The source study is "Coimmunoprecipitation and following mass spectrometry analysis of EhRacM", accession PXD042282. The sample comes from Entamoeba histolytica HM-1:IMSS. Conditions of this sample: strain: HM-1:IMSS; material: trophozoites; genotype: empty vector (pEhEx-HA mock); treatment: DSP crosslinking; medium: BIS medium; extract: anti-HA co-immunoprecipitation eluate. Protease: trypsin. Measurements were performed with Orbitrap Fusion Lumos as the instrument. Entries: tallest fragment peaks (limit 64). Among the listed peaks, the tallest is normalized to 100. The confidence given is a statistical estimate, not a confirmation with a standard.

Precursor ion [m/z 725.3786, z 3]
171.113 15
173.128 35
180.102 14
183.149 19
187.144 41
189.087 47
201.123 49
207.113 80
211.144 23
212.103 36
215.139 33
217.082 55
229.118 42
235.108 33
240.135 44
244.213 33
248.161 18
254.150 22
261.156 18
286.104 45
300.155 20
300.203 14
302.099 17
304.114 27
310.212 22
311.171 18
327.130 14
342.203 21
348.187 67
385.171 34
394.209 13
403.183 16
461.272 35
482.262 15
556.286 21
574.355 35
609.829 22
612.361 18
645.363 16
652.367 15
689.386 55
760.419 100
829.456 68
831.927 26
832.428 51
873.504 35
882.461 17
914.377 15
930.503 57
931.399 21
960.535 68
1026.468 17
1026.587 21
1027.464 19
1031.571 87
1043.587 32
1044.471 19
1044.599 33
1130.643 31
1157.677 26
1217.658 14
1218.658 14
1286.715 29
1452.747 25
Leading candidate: SESVIDNEGLVASLADLLSNK - 99%
Modifications: none
Precursor mass error: +1.2 ppm
Explained intensity: 49%
Cleavages seen: 14 of 20
Neutral mass: 2173.114 Da
Order not fixed by the main ion series: S1-E2, I5-G9, N20-K21
Annotated peaks: 171.113 -> internal GL | 173.128 -> internal SL-CO | 189.087 -> a2 | 201.123 -> internal SL | 217.082 -> b2 | 229.118 -> internal ID | 261.156 -> y2 | 286.104 -> b3-H2O | 300.155 -> internal EGL | 304.114 -> b3 | 342.203 -> internal DLL | 348.187 -> y3 | 385.171 -> b4-H2O | 403.183 -> b4 | 461.272 -> y4 | 574.355 -> y5 | 689.386 -> y6 | 760.419 -> y7 | 873.504 -> y8 | 914.377 -> b9-NH3 | 931.399 -> b9 | 960.535 -> y9 | 1026.468 -> b10-H2O | 1027.464 -> b10-NH3 | 1031.571 -> y10 | 1130.643 -> y11